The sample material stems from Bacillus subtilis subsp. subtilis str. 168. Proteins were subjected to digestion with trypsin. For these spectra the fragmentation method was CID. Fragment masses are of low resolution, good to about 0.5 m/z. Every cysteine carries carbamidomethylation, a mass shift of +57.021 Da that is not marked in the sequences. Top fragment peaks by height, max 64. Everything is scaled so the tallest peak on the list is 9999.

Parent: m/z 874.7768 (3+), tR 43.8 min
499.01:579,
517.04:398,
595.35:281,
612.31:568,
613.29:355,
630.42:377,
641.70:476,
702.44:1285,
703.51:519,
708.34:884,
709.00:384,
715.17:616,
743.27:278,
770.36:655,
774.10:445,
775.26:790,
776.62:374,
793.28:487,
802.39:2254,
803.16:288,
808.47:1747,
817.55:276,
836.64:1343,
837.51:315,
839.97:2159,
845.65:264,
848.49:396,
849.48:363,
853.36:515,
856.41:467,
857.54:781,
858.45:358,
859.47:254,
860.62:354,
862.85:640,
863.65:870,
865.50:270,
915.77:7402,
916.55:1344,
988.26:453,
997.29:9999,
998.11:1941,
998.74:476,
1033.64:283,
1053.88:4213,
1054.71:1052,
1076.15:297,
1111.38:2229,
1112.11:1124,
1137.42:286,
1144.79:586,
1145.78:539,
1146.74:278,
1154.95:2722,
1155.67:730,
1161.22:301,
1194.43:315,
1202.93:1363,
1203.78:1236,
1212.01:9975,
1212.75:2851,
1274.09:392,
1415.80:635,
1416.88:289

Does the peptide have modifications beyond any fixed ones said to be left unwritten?
No, there is none to report.

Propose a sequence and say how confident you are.
SINSDLYSANEFIQRNPVQLGEK
Match confidence: 0.99
Close rivals: none

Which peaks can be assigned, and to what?
y17^2 (997.29), y21^2 (1212.01), y16^2 (915.77), y18^2 (1053.88), y20^2 (1154.95), y19^2 (1111.38), y22-H2O^3 (839.97), y21^3 (808.47), y21-H2O^2 or y21-NH3^2 (1202.93), y14^2 (836.64), y12^2 (715.17), b6-H2O (612.31), b7 (793.28), b6 (630.42), b11 (1194.43)

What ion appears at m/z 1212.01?
m/z 1212.01 corresponds to y21^2, i.e. the last 21 residues (NSDLYSANEFIQRNPVQLGEK), charge 2+.

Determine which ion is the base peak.
Ion: y17^2. m/z: 997.29. Corresponds to the last 17 residues (YSANEFIQRNPVQLGEK), charge 2+.